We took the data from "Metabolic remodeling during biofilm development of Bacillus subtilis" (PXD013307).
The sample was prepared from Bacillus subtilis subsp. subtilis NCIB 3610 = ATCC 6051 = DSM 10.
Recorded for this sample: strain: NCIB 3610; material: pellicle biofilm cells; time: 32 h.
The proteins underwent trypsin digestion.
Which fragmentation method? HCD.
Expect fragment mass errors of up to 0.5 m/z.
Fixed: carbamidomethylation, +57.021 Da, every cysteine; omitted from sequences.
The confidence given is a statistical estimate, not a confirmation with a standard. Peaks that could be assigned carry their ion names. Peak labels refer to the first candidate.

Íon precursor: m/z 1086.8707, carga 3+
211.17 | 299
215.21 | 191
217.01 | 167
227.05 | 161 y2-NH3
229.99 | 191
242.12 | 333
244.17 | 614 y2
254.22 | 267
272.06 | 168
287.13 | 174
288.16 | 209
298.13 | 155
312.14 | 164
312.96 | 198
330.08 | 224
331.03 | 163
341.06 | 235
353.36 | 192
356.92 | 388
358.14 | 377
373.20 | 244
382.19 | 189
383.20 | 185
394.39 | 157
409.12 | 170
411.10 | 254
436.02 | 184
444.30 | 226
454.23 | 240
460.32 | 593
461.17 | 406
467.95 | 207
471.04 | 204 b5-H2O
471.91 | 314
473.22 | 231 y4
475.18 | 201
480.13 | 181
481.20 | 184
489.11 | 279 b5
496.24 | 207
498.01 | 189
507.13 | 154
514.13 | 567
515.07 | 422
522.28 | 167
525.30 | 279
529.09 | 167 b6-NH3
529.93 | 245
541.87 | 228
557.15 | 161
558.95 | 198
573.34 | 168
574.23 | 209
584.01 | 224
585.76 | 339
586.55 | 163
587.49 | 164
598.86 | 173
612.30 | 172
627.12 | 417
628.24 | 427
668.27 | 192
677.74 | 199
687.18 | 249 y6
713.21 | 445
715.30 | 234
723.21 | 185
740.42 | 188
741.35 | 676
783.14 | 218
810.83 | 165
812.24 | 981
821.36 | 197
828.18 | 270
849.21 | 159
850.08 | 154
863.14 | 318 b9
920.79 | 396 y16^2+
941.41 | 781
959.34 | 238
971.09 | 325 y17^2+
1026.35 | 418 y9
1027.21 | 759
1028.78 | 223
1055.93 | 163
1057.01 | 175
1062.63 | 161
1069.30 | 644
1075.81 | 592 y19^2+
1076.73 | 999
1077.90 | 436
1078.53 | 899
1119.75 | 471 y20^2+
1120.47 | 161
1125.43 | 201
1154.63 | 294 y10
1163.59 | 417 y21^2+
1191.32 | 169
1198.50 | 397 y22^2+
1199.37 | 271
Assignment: ASTDNGTTDASSPITVTLDQEKPELTLDNPK, very strong
PTMs: none; Calculated monoisotopic mass: 3257.5787 Da; Matched intensity: 19%; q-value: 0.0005; Species: Bacillus subtilis; Residues whose order the peaks leave open: A1-N5, G6-D9, P13-I14, V16-E21, P23-L25, T26-L27, D28-N29, P30-K31